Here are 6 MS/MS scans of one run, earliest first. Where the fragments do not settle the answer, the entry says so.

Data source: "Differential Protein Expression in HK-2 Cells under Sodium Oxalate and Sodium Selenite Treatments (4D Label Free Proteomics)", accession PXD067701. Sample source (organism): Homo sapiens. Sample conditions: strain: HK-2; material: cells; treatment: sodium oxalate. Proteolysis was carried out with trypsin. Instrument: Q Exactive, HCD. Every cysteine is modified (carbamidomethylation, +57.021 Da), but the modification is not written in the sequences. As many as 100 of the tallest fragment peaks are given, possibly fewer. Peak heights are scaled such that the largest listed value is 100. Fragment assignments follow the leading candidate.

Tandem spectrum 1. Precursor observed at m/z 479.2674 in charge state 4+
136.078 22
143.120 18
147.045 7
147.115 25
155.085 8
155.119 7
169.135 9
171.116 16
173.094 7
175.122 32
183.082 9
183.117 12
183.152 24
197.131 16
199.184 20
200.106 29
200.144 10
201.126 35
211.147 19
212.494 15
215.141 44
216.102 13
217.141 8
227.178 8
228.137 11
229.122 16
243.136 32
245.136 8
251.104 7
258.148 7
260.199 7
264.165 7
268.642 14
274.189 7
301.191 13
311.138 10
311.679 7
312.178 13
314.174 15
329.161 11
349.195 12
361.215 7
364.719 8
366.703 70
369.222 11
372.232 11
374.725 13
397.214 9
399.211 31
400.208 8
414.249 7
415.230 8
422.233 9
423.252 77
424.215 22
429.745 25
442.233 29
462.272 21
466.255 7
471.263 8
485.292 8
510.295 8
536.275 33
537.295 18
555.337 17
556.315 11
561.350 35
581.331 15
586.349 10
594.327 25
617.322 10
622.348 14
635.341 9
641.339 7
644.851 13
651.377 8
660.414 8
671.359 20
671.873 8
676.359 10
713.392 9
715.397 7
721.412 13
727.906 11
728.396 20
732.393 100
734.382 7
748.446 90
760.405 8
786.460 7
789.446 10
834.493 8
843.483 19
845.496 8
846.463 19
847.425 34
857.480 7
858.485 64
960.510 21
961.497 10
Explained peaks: y1 175.12, y2 312.18, y3 399.21, y3++ 200.11, y4 536.28, y4++ 268.64, y5 635.34, y6 732.39, y6++ 366.70, y7 847.43, y7++ 424.22, y8 960.51, y9++ 537.30, y11++ 594.33, y12++ 644.85, b2 243.14, b3 314.17, b4 442.23, y5-H2O 617.32, y13-H2O++ 671.36, y14-H2O++ 727.91, y14-NH3++ 728.40, a2 215.14, GGI internal 228.14
Best hit: LEAQIATGGIIDPVHSHR - 0.99
Formula: C83H136N26O26 | Explained intensity: 37% | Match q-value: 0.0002 | Cleavage: one end was not made by the enzyme | Order not shown by the fragments: L1-E2, I5-A6

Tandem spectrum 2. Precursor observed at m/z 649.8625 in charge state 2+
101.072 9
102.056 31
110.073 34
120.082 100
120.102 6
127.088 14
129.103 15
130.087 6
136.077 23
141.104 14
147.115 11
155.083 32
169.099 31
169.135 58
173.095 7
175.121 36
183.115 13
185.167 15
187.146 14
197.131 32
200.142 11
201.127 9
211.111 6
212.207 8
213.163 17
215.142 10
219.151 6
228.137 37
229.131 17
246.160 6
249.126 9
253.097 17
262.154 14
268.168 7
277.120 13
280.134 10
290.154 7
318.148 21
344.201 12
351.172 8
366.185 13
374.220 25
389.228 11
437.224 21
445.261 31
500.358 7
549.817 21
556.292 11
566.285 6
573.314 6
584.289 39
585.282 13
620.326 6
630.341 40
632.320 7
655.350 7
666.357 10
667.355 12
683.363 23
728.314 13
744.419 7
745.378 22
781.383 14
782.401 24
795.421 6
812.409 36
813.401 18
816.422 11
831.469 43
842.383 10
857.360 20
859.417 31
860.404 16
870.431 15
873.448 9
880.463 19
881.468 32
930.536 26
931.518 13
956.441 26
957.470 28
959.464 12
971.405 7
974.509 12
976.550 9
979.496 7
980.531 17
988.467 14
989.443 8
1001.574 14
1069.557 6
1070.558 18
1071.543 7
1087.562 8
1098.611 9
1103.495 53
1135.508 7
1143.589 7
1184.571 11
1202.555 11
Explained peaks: y1 175.12, y4 500.36, y7 831.47, y8 930.54, y9 1001.57, y10 1098.61, y10++ 549.82, b3-H2O 280.13, b4-H2O 351.17, a1 102.06, a2 173.10
Best hit: EAPAVSEDLVIR - 0.90
Formula: C56H95N15O20 | Explained intensity: 12% | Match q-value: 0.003 | Cleavage: one end was not made by the enzyme | Order not shown by the fragments: E1-A2, S6-D8, L9-I11

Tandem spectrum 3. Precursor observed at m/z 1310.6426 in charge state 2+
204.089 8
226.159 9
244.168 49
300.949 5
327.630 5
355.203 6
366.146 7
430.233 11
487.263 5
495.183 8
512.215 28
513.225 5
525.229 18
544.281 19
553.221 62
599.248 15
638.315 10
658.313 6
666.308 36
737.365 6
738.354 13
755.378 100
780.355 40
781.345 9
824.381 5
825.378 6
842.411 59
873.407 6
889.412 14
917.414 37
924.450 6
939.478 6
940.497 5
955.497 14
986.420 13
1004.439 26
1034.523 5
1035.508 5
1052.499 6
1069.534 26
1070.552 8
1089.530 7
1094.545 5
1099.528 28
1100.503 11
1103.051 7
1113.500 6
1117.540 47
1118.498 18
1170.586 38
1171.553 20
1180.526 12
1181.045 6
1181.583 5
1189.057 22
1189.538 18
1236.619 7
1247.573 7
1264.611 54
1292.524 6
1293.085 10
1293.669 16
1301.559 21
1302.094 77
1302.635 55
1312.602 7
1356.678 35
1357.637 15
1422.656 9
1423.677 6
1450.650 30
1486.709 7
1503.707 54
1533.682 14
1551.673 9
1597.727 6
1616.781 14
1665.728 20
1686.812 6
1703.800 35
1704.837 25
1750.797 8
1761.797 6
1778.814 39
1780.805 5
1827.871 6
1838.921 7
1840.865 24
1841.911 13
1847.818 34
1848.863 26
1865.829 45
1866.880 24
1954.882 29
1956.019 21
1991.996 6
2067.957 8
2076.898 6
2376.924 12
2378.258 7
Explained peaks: y2 244.17, y4 430.23, y5 487.26, y6 544.28, y7 658.31, y8 755.38, y9 842.41, y10 955.50, y11 1069.53, y12 1170.59, y13 1356.68, y14 1503.71, y15 1616.78, y17 1840.87, y19++ 1034.52, y20++ 1103.05, b6 553.22, b7 666.31, b8 780.36, b9 917.41, b10 1004.44, b11 1117.54, b12 1264.61, b13 1450.65, b15 1665.73, b16 1778.81, b23++ 1189.06, y2-H2O 226.16, y3-H2O 355.20, y8-H2O 737.37, y8-NH3 738.35, y9-H2O 824.38, y9-NH3 825.38, y11-NH3 1052.50, y14-NH3 1486.71, y16-NH3 1686.81, y20-NH3++ 1094.55, b10-H2O 986.42, b11-H2O 1099.53, b11-NH3 1100.50, b12-NH3 1247.57, b14-H2O 1533.68, b16-NH3 1761.80, b17-NH3 1848.86, b17-H2O++ 924.45, b23-NH3++ 1180.53, a6 525.23, a7 638.32, a9 889.41, a11 1089.53, precursor-NH3++ 1302.09, PNGGGE internal 512.22
Best hit: FN[Ammonia-loss]GGGHINHSIFWTNLSPNGGGEPK - 0.65

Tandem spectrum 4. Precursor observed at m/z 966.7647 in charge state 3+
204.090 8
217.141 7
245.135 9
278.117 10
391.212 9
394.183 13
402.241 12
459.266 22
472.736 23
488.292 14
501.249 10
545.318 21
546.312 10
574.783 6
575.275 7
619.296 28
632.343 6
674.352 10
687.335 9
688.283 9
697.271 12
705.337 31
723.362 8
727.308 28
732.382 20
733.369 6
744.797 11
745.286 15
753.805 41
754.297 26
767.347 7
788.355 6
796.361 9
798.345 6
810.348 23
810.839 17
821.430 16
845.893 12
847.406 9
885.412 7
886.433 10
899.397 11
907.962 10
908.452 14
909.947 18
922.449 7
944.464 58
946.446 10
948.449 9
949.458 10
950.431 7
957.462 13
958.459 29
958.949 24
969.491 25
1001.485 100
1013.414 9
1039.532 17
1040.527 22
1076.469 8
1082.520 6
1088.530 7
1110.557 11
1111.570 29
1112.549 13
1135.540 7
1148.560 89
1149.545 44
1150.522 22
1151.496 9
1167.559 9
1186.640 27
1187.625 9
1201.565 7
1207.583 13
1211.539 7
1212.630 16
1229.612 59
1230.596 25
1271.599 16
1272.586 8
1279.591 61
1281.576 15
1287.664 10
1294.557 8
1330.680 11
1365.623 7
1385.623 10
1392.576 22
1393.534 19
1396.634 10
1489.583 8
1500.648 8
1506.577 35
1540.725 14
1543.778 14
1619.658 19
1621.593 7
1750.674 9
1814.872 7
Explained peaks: y4 402.24, y5 459.27, y6 619.30, y7 732.38, y8 847.41, y9 944.46, y9++ 472.74, y10 1001.49, y10++ 501.25, y11 1148.56, y11++ 574.78, y12 1279.59, b9 1013.41, b13++ 753.81, b14++ 810.35, b13-NH3 1489.58, b13-H2O++ 744.80, b13-NH3++ 745.29
Best hit: LDQTDMHGDSEYNIMFGPDICGPGTK - 0.90
Formula: C122H184N32O44S3 | Explained intensity: 32% | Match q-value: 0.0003 | Cleavage: one end was not made by the enzyme | Order not shown by the fragments: L1-D9, S10-N13, P23-K26

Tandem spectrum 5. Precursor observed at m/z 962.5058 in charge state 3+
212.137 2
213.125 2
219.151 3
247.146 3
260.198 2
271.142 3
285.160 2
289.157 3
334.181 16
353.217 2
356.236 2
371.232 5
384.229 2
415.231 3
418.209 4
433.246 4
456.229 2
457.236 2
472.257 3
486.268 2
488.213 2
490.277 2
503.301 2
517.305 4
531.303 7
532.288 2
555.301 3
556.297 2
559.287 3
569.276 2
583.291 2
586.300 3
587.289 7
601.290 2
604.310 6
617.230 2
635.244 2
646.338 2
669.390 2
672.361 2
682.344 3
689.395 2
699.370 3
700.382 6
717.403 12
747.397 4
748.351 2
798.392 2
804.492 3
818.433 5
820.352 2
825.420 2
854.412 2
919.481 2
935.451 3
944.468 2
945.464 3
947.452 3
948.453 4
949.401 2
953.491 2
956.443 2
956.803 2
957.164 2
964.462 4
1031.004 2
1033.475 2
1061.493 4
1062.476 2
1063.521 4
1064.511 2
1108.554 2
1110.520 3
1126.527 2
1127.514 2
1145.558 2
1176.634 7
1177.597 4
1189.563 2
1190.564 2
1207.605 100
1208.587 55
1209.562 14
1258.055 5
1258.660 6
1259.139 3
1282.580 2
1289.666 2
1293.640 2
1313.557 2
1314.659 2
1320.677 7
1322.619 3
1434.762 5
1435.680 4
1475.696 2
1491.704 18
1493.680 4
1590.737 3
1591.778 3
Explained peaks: -
Best hit: unassigned

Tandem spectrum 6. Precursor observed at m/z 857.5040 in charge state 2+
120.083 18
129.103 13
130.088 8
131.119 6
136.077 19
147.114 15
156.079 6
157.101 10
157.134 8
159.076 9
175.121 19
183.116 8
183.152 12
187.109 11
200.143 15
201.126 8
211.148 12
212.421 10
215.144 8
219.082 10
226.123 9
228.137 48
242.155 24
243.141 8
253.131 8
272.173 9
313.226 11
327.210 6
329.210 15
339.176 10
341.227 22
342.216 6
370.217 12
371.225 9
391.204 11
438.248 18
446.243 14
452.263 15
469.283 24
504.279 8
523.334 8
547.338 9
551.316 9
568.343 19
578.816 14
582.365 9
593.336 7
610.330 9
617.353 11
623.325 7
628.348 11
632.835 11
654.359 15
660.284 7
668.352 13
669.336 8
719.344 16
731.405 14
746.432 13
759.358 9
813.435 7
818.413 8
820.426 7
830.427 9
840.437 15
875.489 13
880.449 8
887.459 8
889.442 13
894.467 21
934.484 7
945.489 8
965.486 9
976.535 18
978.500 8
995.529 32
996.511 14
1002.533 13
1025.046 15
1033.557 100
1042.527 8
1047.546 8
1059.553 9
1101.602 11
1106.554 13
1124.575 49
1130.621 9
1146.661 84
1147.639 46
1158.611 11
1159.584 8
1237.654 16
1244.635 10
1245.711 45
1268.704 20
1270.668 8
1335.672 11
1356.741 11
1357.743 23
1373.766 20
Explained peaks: y1 147.11, y5 547.34, y7 746.43, y8 875.49, y8++ 438.25, y9 976.54, y10 1033.56, y12 1245.71, y13 1373.77, b3 228.14, b5 469.28, b6 568.34, y1-NH3 130.09, y13-NH3 1356.74, b6-NH3 551.32, b13-NH3 1237.65, a2 129.10, a3 200.14
Best hit: VGALQVLGTEAQSSLLK - 0.99
Formula: C75H132N20O25 | Explained intensity: 28% | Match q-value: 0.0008 | Cleavage: one end was not made by the enzyme | Order not shown by the fragments: V1-A3, A11-Q12, S13-L16